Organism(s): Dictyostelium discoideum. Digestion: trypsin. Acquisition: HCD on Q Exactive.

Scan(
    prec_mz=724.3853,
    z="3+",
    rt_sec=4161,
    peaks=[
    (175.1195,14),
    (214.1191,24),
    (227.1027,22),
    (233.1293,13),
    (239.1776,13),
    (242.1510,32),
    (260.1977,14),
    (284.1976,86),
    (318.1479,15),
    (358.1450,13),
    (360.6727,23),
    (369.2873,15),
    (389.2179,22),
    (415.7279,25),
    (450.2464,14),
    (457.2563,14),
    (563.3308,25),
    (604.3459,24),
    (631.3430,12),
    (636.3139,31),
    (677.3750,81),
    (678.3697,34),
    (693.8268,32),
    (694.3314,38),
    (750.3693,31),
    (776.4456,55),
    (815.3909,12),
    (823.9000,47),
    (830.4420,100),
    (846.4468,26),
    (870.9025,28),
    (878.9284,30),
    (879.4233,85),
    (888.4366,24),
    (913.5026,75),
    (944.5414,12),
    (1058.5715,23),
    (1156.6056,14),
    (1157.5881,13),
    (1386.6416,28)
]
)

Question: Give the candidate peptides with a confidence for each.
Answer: LGLIQFLDDNEHVNLFQR
P(correct): 99%

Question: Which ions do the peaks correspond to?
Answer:
284.1976 → b_3
879.4233 → y_14-17^2
677.3750 → y_5
913.5026 → y_7
776.4456 → y_6
823.9000 → y_13^2
694.3314 → y_11^2 13C
242.1510 → IQ internal
693.8268 → y_11^2
750.3693 → y_12^2
636.3139 → y_10^2
878.9284 → y_14-18^2
1386.6416 → y_11
563.3308 → y_4
214.1191 → VN internal
389.2179 → IQF internal
175.1195 → y_1
450.2464 → y_3
457.2563 → y_7^2
815.3909 → y_13-17^2